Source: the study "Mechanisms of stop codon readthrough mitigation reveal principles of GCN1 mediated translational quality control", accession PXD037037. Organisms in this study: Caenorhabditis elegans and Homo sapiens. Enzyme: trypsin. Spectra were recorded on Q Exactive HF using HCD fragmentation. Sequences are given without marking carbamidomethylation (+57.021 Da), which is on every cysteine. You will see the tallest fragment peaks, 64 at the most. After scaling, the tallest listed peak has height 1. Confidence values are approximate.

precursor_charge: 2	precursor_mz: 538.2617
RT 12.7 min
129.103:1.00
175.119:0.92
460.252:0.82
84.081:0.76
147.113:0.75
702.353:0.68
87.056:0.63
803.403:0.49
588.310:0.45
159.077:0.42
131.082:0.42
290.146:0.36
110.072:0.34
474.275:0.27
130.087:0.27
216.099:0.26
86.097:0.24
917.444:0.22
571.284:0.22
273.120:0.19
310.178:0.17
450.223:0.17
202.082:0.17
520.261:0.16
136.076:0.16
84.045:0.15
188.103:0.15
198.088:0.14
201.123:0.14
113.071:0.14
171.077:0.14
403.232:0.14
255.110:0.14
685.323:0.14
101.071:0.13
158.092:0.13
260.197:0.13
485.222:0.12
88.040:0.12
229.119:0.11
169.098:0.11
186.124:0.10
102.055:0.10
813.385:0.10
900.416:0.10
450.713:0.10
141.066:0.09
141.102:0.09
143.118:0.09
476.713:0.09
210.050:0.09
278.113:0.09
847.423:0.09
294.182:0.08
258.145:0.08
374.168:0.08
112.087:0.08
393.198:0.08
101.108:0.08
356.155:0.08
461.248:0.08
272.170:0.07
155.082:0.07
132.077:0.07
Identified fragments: 175.119: y(1) +R, 290.146: y(2) +D, 403.232: y(3) +L, 460.252: y(4) +G, 588.310: y(5) +Q, 702.353: y(6) +N, 803.403: y(7) +T, 917.444: y(8) +N, 159.077: b(2) +AS, 273.120: b(3) +N, 374.168: b(4) +T, 158.092: y(1)-NH3, 571.284: y(5)-NH3, 685.323: y(6)-NH3, 393.198: y(7)-H2O²⁺, 900.416: y(8)-NH3, 450.223: y(8)-H2O²⁺, 450.713: y(8)-NH3²⁺, 141.066: b(2)-H2O, 255.110: b(3)-H2O, 356.155: b(4)-H2O, 131.082: a(2), 188.103: NT-CO internal, 198.088: NT-H2O internal, 201.123: LD-CO internal, 202.082: SN internal, 216.099: NT internal, 229.119: LD internal, 84.045: Imm-Q-NH3, 86.097: Imm-L/I, 87.056: Imm-N, 88.040: Imm-D, 101.071: Imm-Q, 112.087: Imm-R-NH3
Suggested sequence: ASNTNQGLDR
Certainty: 99%
Close rivals: nothing close
Mass error: +3.2 ppm
Protein: DUF148 domain-containing protein (CELE_Y47G6A.15, Q65XX4)
Residues: 224-233
Protein's organism: Caenorhabditis elegans
Precursor neutral mass: 1074.509 Da
Order not shown by the fragments: A1-S2